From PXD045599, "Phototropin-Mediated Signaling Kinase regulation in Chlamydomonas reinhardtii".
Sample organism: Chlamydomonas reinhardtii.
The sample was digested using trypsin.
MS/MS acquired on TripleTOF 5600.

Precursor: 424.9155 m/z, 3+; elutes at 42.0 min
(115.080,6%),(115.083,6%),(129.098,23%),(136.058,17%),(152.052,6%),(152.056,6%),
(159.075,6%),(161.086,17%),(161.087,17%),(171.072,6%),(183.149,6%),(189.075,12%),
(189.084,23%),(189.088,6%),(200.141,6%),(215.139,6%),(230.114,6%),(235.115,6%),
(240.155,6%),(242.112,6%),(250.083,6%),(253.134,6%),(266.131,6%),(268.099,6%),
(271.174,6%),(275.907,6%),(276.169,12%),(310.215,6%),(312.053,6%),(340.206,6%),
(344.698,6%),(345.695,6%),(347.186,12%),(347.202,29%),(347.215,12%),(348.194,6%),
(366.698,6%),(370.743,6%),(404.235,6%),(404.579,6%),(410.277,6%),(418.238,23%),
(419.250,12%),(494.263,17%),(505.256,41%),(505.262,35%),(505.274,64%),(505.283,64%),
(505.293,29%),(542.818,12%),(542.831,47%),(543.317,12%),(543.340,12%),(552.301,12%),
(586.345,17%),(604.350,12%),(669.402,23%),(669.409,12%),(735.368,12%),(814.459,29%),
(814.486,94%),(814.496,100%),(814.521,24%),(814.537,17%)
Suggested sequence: TSAAKPLVSAATR
Posterior probability: 99%
Modifications: none | Formula: C54H97N17O18 | Calculated monoisotopic mass: 1271.7197 Da | Mass error: +3.9 ppm | Matched intensity: 34% | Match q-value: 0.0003 | Measured neutral mass: 1271.725 Da
What each peak is:
- 189.088: b2
- 230.114: internal-SAA
- 242.112: b3-H2O
- 276.169: y2
- 310.215: internal-PLV
- 347.202: y3
- 410.277: internal-AKPL
- 418.238: y4
- 419.250: b9-H2O(2+)
- 505.274: y5
- 542.831: y11(2+)
- 586.345: y12(2+)
- 604.350: y6
- 669.402: b7
- 814.486: y8